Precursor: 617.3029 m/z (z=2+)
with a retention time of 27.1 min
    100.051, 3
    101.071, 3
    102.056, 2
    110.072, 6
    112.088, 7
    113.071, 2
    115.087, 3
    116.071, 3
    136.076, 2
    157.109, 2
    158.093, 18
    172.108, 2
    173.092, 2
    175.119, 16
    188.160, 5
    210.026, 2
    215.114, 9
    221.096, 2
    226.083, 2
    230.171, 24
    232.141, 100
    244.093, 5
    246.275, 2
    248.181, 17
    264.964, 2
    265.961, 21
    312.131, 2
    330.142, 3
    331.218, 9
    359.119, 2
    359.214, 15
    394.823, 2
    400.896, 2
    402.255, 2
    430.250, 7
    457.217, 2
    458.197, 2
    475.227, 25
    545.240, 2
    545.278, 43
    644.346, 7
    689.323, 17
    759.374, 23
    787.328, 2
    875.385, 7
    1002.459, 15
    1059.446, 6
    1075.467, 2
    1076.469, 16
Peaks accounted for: y1 +R = 175.119 | y2 +G = 232.141 | y4 +QD = 475.227 | y6 +VD = 689.323 | y8 +AD = 875.385 | b1 +(+229.16)-E = 359.214 | b2 +A = 430.250 | b3 +D = 545.278 | b4 +V = 644.346 | b5 +D = 759.374 | b7 +QD = 1002.459 | y1-H2O = 157.109 | y1-NH3 = 158.093 | y2-NH3 = 215.114 | y3-NH3 = 330.142 | y4-H2O = 457.217 | y4-NH3 = 458.197 | y7-NH3 = 787.328 | a1 = 331.218 | a2 = 402.255 | internal-DQ = 244.093 | internal-DQD = 359.119 | imm. Q = 101.071 | imm. E = 102.056 | imm. R-NH3 = 112.088 | intact tag = 230.171
Sequences that fit:
1. (+229.16)-EADVDQDGR (very strong)
Molecular formula: C46[13C]4H81N14[15N]O21 | Theoretical neutral mass: 1232.5836 Da | Share of listed intensity explained: 78% | Bonds covered: 7 of 8 | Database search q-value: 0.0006

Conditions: Proteolysis was carried out with trypsin. Measurements were performed with Q Exactive HF as the instrument.